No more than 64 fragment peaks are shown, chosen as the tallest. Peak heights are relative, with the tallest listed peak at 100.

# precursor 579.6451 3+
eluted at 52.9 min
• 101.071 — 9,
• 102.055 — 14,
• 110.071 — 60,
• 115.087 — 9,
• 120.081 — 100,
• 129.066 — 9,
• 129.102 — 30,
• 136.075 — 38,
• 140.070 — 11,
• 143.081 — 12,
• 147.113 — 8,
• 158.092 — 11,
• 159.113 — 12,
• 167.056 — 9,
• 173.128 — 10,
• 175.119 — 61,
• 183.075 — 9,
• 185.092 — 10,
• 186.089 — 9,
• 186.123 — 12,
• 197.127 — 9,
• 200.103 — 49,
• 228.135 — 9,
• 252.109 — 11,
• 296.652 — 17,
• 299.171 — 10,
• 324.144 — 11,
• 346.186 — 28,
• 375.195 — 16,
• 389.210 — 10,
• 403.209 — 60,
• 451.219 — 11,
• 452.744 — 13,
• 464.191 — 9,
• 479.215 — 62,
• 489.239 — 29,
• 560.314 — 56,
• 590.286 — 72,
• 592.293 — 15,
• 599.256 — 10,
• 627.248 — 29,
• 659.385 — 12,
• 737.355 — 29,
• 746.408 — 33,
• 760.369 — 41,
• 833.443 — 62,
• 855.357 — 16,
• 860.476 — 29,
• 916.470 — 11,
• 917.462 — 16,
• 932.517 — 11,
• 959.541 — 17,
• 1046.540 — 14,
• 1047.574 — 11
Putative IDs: {"HFGHIVNVSSVGVQTR": "99%"}
PTMs: none
Monoisotopic mass: 1735.9118 Da
Explained intensity: 51%
Bond coverage: 9 of 15
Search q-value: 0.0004
Observed mass: 1735.913 Da
Residues whose order the peaks leave open: H1-H4, G12-T15
Peak labels: Imm-Q 101.071, Imm-H 110.071, Imm-F 120.081, y1-17 158.092, y1 175.119, int. VQ 228.135, b5(2+) 296.652, b3-18 324.144, b6(2+) 346.186, b7(2+) 403.209, a4 451.219, b8(2+) 452.744, b4 479.215, y5 560.314, b5 592.293, y6 659.385, y7 746.408, y8 833.443, y9 932.517, y10 1046.540

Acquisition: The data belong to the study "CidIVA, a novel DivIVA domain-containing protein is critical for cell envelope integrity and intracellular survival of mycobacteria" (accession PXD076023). Conditions of this sample: organism: Mycobacterium smegmatis; material: cell lysate immunoprecipitate; treatment: anti-FLAG pull-down; time: 12 h growth. The sample was digested using trypsin. Fragmentation was carried out by HCD, with orbitrap as the instrument.